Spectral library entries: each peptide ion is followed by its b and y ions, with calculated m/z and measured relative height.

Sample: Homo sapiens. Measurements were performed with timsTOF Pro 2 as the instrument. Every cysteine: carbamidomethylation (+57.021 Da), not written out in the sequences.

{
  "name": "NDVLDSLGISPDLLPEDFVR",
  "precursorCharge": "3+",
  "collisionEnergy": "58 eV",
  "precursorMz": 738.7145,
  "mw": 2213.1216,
  "peakList": [[175.119, 27.0, "y1"], [230.077, 20.6, "b2"], [274.187, 23.3, "y2"], [329.146, 43.6, "b3"], [381.693, 22.0, "y6^2"], [421.256, 69.6, "y3"], [438.235, 20.6, "y7^2"], [442.230, 17.6, "b4"], [536.283, 13.5, "y4"], [557.257, 14.9, "b5"], [644.289, 39.9, "b6"], [665.325, 28.1, "y5"], [729.385, 22.0, "y13^2"], [757.373, 19.6, "b7"], [762.378, 100.0, "y6"], [814.394, 19.9, "b8"], [875.462, 16.2, "y7"], [927.478, 4.1, "b9"], [988.546, 19.3, "y8"], [1014.510, 8.8, "b10"], [1103.573, 12.2, "y9"], [1200.626, 26.0, "y10"], [1226.590, 10.5, "b12"], [1287.658, 6.4, "y11"], [1400.742, 18.6, "y12"], [1457.763, 8.4, "y13"]]
}

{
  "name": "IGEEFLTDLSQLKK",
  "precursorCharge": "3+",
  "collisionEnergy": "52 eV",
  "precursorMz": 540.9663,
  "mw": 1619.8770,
  "peakList": [[275.208, 31.3, "y2"], [300.155, 56.5, "b3"], [388.292, 58.6, "y3"], [576.266, 40.4, "b5"], [603.382, 65.7, "y5"], [689.350, 11.1, "b6"], [716.466, 85.8, "y6"], [831.493, 40.4, "y7"], [905.425, 66.7, "b8"], [932.541, 100.0, "y8"], [1045.625, 64.6, "y9"], [1192.694, 58.6, "y10"], [1321.736, 36.4, "y11"]]
}

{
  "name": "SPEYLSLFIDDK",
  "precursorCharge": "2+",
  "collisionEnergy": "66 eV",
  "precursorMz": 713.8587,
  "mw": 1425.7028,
  "peakList": [[185.092, 38.7, "b2"], [262.140, 52.9, "y2"], [314.135, 66.2, "b3"], [377.167, 40.5, "y3"], [477.198, 17.3, "b4"], [490.251, 23.6, "y4"], [590.282, 48.9, "b5"], [637.319, 34.2, "y5"], [677.314, 33.3, "b6"], [750.403, 44.9, "y6"], [837.435, 35.5, "y7"], [937.467, 11.1, "b8"], [950.519, 100.0, "y8"], [1113.583, 33.3, "y9"], [1242.625, 24.9, "y10"]]
}

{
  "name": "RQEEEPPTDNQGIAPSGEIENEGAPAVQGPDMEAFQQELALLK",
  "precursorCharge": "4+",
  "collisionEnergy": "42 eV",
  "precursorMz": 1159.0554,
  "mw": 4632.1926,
  "peakList": [[147.113, 100.0, "y1"], [260.197, 6.6, "y2"], [373.281, 8.1, "y3"], [414.210, 5.8, "b3"], [444.318, 6.0, "y4"], [471.785, 6.0, "y8^2"], [484.228, 8.5, "b8^2"], [543.252, 3.9, "b4"], [557.402, 4.6, "y5"], [598.763, 8.2, "b10^2"], [662.792, 4.1, "b11^2"], [672.295, 27.5, "b5"], [686.445, 5.0, "y6"], [691.303, 8.4, "b12^2"], [747.845, 9.6, "b13^2"], [768.392, 2.0, "y13^2"], [769.348, 17.6, "b6"], [783.363, 6.8, "b14^2"], [814.503, 6.5, "y7"], [816.919, 5.7, "y14^2"], [845.429, 5.8, "y15^2"], [875.406, 6.8, "b16^2"], [903.916, 7.7, "b17^2"], [909.459, 7.8, "y16^2"], [942.562, 7.2, "y8"], [958.993, 5.2, "y17^2"], [967.448, 4.8, "b8"], [968.438, 6.3, "b18^2"], [1024.980, 3.4, "b19^2"], [1043.038, 5.6, "y19^2"], [1078.556, 5.8, "y20^2"], [1082.475, 8.8, "b9"], [1089.501, 6.4, "b20^2"], [1089.630, 8.7, "y9"], [1146.522, 6.5, "b21^2"], [1160.667, 6.7, "y10"], [1196.518, 5.0, "b10"], [1275.073, 2.3, "b24^2"], [1289.710, 7.2, "y11"], [1323.599, 0.9, "b25^2"], [1324.576, 3.7, "b11"], [1359.118, 3.0, "b26^2"], [1381.598, 4.0, "b12"], [1408.652, 3.4, "b27^2"], [1420.750, 1.5, "y12"], [1494.682, 6.8, "b13"], [1534.748, 8.0, "y29^2"], [1535.777, 4.4, "y13"], [1549.719, 1.9, "b30^2"], [1565.719, 11.9, "b14"], [1607.232, 0.9, "b31^2"], [1632.830, 10.9, "y14"], [1689.852, 4.9, "y15"], [1749.804, 4.0, "b16"], [1806.825, 1.5, "b17"], [1817.910, 3.7, "y16"], [1910.356, 6.6, "b36^2"], [1916.979, 0.8, "y17"], [1935.868, 4.1, "b18"], [1988.016, 4.5, "y18"]]
}

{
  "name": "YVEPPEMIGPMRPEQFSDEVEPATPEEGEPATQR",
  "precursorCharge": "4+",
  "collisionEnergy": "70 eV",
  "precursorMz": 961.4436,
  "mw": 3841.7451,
  "peakList": [[263.139, 20.8, "b2"], [286.661, 56.5, "y5^2"], [303.178, 32.4, "y2"], [392.182, 28.2, "b3"], [404.225, 26.9, "y3"], [475.262, 40.7, "y4"], [489.234, 18.5, "b4"], [508.736, 48.6, "y9^2"], [557.262, 44.9, "y10^2"], [572.315, 100.0, "y5"], [586.287, 45.8, "b5"], [607.786, 24.5, "y11^2"], [691.831, 39.4, "y13^2"], [701.358, 28.7, "y6"], [715.330, 25.0, "b6"], [756.352, 44.9, "y14^2"], [758.379, 41.2, "y7"], [846.370, 18.1, "b7"], [870.408, 29.2, "y16^2"], [887.422, 27.8, "y8"], [959.454, 16.2, "b8"], [1016.464, 33.8, "y9"], [1016.476, 10.7, "b9"], [1052.479, 27.3, "b18^2"], [1109.001, 21.3, "y20^2"], [1113.517, 50.4, "y10"], [1113.529, 36.6, "b10"], [1117.001, 30.1, "b19^2"], [1166.535, 26.9, "b20^2"], [1214.565, 14.4, "y11"], [1222.048, 20.4, "y22^2"], [1231.056, 39.8, "b21^2"], [1285.602, 25.5, "y12"], [1300.099, 20.8, "y23^2"], [1365.619, 12.0, "y24^2"], [1365.625, 19.4, "b24^2"], [1382.655, 20.4, "y13"], [1400.670, 16.2, "b12"], [1677.766, 21.3, "y30^2"], [1754.824, 4.2, "b15"], [1941.867, 4.2, "y18"]]
}

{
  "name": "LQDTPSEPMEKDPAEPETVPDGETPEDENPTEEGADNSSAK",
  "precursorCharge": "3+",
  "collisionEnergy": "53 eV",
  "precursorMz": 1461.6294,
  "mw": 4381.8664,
  "peakList": [[147.113, 100.0, "y1"], [218.150, 86.1, "y2"], [305.182, 71.3, "y3"], [458.225, 60.4, "b4"], [504.217, 26.7, "y10^2"], [506.257, 81.2, "y5"], [555.277, 36.6, "b5"], [621.284, 61.4, "y6"], [692.321, 35.6, "y7"], [749.342, 35.6, "y8"], [771.352, 56.4, "b7"], [878.385, 34.6, "y9"], [895.372, 100.0, "y17^2"], [998.446, 53.5, "b18^2"], [999.445, 60.4, "b9"], [1007.428, 71.3, "y10"], [1038.927, 75.2, "y20^2"], [1047.980, 69.3, "b19^2"], [1108.475, 21.8, "y11"], [1128.488, 43.6, "b10"], [1144.967, 73.3, "y22^2"], [1194.501, 18.8, "y23^2"], [1205.528, 33.7, "y12"], [1319.571, 17.8, "y13"], [1358.073, 42.6, "y26^2"], [1371.610, 61.4, "b12"], [1410.624, 44.6, "b26^2"], [1448.614, 66.4, "y14"], [1468.662, 43.6, "b13"], [1539.700, 22.8, "b14"], [1563.641, 20.8, "y15"], [1668.742, 68.3, "b15"], [1765.795, 75.2, "b16"], [1789.736, 34.6, "y17"], [1806.768, 47.5, "y34^2"], [1890.784, 9.9, "y18"], [1894.838, 12.9, "b17"]]
}

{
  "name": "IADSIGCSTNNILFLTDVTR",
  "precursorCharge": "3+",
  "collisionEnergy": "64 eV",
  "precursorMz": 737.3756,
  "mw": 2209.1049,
  "peakList": [[175.119, 9.6, "y1"], [185.128, 9.7, "b2"], [276.167, 7.8, "y2"], [296.158, 1.8, "y5^2"], [300.155, 22.3, "b3"], [375.235, 31.5, "y3"], [387.187, 11.7, "b4"], [490.262, 13.8, "y4"], [500.271, 12.4, "b5"], [557.293, 13.6, "b6"], [591.310, 23.5, "y5"], [704.394, 62.6, "y6"], [717.324, 8.7, "b7"], [804.356, 10.3, "b8"], [851.462, 100.0, "y7"], [905.403, 8.1, "b9"], [964.546, 49.0, "y8"], [1019.446, 1.6, "b10"], [1077.630, 13.5, "y9"], [1133.489, 6.5, "b11"], [1191.673, 1.9, "y10"], [1246.573, 1.6, "b12"], [1305.716, 4.4, "y11"], [1359.657, 5.0, "b13"], [1406.764, 6.7, "y12"], [1493.796, 8.9, "y13"], [1653.827, 3.4, "y14"]]
}

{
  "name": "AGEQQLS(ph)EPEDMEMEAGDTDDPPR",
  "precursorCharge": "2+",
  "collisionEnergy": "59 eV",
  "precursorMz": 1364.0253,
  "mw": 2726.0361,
  "peakList": [[175.119, 65.7, "y1"], [258.108, 72.7, "b3"], [369.224, 50.5, "y3"], [386.167, 100.0, "b4"], [484.251, 42.4, "y4"], [627.310, 43.4, "b6"], [700.326, 40.4, "y6"], [872.374, 65.7, "y8"], [943.412, 34.4, "y9"], [1072.454, 36.4, "y10"], [1203.495, 20.2, "y11"], [1804.700, 40.4, "y16"]]
}

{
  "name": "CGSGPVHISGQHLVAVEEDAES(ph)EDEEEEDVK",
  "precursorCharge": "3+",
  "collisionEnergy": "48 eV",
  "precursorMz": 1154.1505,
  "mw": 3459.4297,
  "peakList": [[147.113, 75.2, "y1"], [218.059, 18.5, "b2"], [246.181, 56.0, "y2"], [305.091, 12.7, "b3"], [361.208, 25.0, "y3"], [362.113, 23.7, "b4"], [459.166, 12.7, "b5"], [490.251, 25.2, "y4"], [540.748, 15.7, "b11^2"], [558.234, 25.0, "b6"], [609.278, 100.0, "b12^2"], [619.293, 26.9, "y5"], [665.820, 89.7, "b13^2"], [695.293, 47.9, "b7"], [715.354, 56.7, "b14^2"], [748.336, 20.9, "y6"], [750.872, 29.3, "b15^2"], [800.407, 16.0, "b16^2"], [802.280, 9.7, "y13^2"], [808.377, 25.8, "b8"], [864.928, 21.8, "b17^2"], [877.379, 28.4, "y7"], [895.409, 24.1, "b9"], [929.449, 10.8, "b18^2"], [952.431, 20.5, "b10"], [986.963, 7.8, "b19^2"], [992.405, 16.2, "y8"], [1022.481, 10.6, "b20^2"], [1080.489, 74.5, "b11"], [1087.003, 4.8, "b21^2"], [1121.448, 25.9, "y9"], [1122.452, 1.9, "y19^2"], [1217.548, 16.6, "b12"], [1235.023, 8.8, "b23^2"], [1283.521, 4.5, "y22^2"], [1288.446, 1.7, "y10"], [1330.632, 15.5, "b13"], [1357.058, 9.7, "b25^2"], [1417.489, 11.9, "y11"], [1429.700, 14.0, "b14"], [1488.526, 7.3, "y12"], [1500.738, 9.3, "b15"], [1501.643, 11.0, "y26^2"], [1550.169, 10.4, "y27^2"], [1550.622, 9.1, "b28^2"], [1599.806, 3.4, "b16"], [1603.553, 7.8, "y13"], [1650.707, 10.8, "y30^2"], [1728.849, 1.7, "b17"], [1732.596, 7.6, "y14"], [1857.891, 2.1, "b18"], [1861.638, 7.6, "y15"], [1960.707, 8.4, "y16"], [1972.918, 3.5, "b19"]]
}